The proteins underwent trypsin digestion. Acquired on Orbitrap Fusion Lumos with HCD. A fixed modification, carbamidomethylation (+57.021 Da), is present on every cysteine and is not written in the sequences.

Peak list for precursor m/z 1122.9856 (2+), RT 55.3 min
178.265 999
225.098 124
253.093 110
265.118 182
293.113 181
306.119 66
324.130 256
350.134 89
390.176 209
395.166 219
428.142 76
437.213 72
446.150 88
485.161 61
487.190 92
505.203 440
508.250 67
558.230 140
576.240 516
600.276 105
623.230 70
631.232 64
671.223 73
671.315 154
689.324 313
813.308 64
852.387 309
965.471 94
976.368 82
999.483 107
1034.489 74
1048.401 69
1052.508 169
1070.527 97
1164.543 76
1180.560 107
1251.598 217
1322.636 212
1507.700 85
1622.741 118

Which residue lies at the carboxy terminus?
It is tyrosine (Y).

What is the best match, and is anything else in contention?
YEGSGEDGGAAAQSLYIAN[+0.9840]HAY (confident, 98%)

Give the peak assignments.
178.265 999 n/a
225.098 124 N[+0.9840]H-CO internal
253.093 110 N[+0.9840]H internal
265.118 182 a2
293.113 181 b2
306.119 66 n/a
324.130 256 AN[+0.9840]H internal
350.134 89 b3
390.176 209 y3
395.166 219 AN[+0.9840]HA internal
428.142 76 n/a
437.213 72 IAN[+0.9840]H internal
446.150 88 n/a
485.161 61 n/a
487.190 92 y4-H2O
505.203 440 y4
508.250 67 n/a
558.230 140 n/a
576.240 516 y5
600.276 105 n/a
623.230 70 b6
631.232 64 n/a
671.223 73 n/a
671.315 154 n/a
689.324 313 y6
813.308 64 n/a
852.387 309 y7
965.471 94 y8
976.368 82 b11-H2O
999.483 107 n/a
1034.489 74 y9-H2O
1048.401 69 n/a
1052.508 169 y9
1070.527 97 n/a
1164.543 76 n/a
1180.560 107 y10
1251.598 217 y11
1322.636 212 y12
1507.700 85 n/a
1622.741 118 y16